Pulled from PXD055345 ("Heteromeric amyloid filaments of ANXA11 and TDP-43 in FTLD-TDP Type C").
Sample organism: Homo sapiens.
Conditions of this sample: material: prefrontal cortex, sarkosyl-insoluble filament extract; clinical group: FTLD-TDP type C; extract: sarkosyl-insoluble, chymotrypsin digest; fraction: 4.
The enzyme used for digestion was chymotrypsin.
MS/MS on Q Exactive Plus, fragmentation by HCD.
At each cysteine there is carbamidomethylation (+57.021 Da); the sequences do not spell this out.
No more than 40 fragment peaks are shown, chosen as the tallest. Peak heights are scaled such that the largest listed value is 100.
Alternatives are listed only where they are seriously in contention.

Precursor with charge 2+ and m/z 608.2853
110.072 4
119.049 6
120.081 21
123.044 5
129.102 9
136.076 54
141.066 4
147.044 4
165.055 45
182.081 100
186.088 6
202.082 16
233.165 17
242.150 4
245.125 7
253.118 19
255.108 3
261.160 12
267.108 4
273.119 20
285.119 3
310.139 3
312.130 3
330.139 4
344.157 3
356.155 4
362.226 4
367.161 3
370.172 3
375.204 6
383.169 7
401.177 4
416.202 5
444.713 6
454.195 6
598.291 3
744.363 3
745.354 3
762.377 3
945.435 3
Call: FLNSTAGASGGAY (almost certain)
Precursor mass error: -0.6 ppm | Observed mass: 1214.556 Da | Order not fixed by the main ion series: F1-L2, S4-A8
Labelled peaks:
- 120.081: immonium F
- 136.076: immonium Y
- 182.081: y1
- 186.088: internal GGA
- 202.082: internal NS
- 233.165: a2
- 253.118: y2
- 261.160: b2
- 273.119: internal GASG
- 310.139: y3
- 367.161: y4
- 375.204: b3
- 454.195: y5
- 744.363: b8-H2O
- 745.354: b8-NH3
- 762.377: b8
- 945.435: b11-H2O